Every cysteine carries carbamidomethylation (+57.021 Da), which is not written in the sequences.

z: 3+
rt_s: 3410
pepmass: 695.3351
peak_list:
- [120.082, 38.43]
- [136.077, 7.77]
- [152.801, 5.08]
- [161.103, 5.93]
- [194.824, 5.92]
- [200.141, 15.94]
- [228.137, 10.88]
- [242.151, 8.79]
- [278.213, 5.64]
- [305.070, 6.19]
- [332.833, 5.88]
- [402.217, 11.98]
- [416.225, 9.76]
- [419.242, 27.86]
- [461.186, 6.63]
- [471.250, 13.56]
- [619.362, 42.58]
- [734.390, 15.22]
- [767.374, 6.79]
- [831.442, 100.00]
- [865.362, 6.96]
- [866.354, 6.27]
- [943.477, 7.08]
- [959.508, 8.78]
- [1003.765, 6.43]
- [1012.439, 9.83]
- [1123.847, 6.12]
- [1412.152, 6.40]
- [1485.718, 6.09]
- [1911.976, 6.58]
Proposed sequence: NIECQYGFIQPDSLPFR, 99%
Elemental formula: C94H138N24O28S
Monoisotopic mass: 2082.9833 Da
Precursor mass error: +0.1 ppm
Protein's organism: Trichoplusia ni
Neutral mass: 2082.983 Da
Peak identities: 120.082 is imm F, 136.077 is imm Y, 200.141 is a2, 228.137 is b2, 242.151 is internal IQ, 402.217 is y3-NH3, 416.225 is y7++, 419.242 is y3, 471.250 is y8-H2O++, 619.362 is y5, 734.390 is y6, 831.442 is y7, 865.362 is b7, 959.508 is y8, 1012.439 is b8

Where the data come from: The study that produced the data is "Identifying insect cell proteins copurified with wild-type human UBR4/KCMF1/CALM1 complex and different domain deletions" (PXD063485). The sample is from Trichoplusia ni. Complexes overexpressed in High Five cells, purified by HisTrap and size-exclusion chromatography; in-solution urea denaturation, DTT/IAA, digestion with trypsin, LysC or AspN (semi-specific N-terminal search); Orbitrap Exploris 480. The digesting enzyme was trypsin. Peptides were fragmented with HCD and the spectra were recorded on Orbitrap Exploris 480.